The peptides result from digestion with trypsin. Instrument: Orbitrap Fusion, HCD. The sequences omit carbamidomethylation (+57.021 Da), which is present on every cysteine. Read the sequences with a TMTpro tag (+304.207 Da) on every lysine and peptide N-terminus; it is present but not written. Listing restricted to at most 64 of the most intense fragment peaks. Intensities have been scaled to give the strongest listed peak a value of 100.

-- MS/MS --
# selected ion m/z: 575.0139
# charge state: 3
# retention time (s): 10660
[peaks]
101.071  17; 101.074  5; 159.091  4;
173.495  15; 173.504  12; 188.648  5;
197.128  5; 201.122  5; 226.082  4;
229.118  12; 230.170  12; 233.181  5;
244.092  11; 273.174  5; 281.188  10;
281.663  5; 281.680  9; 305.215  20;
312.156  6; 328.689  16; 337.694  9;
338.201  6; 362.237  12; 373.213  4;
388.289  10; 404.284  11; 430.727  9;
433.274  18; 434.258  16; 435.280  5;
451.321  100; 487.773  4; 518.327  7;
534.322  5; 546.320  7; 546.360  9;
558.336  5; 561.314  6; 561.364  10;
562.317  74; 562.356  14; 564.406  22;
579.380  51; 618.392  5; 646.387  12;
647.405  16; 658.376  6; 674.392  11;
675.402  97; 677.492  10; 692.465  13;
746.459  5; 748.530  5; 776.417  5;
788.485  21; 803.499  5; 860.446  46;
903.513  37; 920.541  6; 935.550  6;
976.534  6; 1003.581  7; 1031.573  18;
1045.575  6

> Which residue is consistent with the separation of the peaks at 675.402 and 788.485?
The spacing comes out at 113.083. That corresponds to leucine or isoleucine (L/I), residue mass 113.084.

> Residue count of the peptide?
9 residues in total.

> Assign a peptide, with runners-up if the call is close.
EQLLDQLQK, very high, 99%

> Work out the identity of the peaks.
immonium Q at 101.071, LD-CO internal at 201.122, LD internal at 229.118, DQ internal at 244.092, y_2-NH3 2+ at 281.680, cleaved tag at 305.215, b_1 at 434.258, y_1 at 451.321, a_2 at 534.322, b_2 at 562.317, y_2-NH3 at 562.356, y_2 at 579.380, a_3 at 647.405, b_3-NH3 at 658.376, b_3 at 675.402, y_3 at 692.465, b_4 at 788.485, y_4-NH3 at 803.499, b_5 at 903.513, y_5 at 935.550, a_6 at 1003.581, b_6 at 1031.573